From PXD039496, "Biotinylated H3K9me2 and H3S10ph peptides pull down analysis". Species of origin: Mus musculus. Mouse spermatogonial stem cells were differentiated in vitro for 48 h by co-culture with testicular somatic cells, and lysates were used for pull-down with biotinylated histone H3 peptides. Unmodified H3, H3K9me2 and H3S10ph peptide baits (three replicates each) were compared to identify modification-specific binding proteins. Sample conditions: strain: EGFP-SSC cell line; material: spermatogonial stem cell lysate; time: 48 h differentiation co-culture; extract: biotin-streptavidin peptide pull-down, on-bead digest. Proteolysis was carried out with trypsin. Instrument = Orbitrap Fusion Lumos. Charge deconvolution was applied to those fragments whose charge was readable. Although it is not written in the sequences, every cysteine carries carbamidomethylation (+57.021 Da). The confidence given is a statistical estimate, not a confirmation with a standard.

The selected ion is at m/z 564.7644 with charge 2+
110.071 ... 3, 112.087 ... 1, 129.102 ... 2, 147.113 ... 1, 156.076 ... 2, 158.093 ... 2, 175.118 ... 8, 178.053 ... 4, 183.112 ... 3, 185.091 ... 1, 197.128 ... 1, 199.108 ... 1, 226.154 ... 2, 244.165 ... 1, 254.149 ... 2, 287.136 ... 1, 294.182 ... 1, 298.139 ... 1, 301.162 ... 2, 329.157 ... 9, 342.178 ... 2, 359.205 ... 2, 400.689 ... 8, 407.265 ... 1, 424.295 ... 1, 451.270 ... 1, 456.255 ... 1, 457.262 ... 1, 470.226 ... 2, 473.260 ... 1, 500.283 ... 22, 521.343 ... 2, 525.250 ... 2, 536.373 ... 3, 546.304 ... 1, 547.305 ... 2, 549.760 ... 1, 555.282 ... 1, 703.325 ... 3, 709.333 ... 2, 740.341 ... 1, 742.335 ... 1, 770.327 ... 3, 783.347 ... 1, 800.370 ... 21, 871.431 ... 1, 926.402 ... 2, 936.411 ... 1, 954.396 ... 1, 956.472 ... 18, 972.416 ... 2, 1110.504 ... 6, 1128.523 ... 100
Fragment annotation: y1 +R at 175.118, y3 +PS at 359.205, y6 +PCS at 703.325, y7 +P at 800.370, y7(2+) at 400.689, y8 +R at 956.472, b3 +GDR at 329.157, b7 at 770.327, y1-NH3 at 158.093, y3-NH3 at 342.178, y7-NH3 at 783.347, y8-NH3(2+) at 470.226, b9-H2O at 936.411, a3 at 301.162, a7 at 742.335, prec at 1128.523, imm. R-NH3 at 112.087
Leading candidate: GDRPPCSPSR
Match confidence: 99%
Modified residues: only the fixed ones; Formula: C44H73N17O16S; Calculated monoisotopic mass: 1127.5142 Da; Precursor error: +0.0 ppm; Matched intensity: 68%; Bonds covered: 5 of 9; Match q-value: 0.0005; Protein: Polypyrimidine tract-binding protein 3 (Ptbp3, Q8BHD7); Protein positions: 21-30; Stretches of unproven order: G1-D2, P5-S7, P8-S9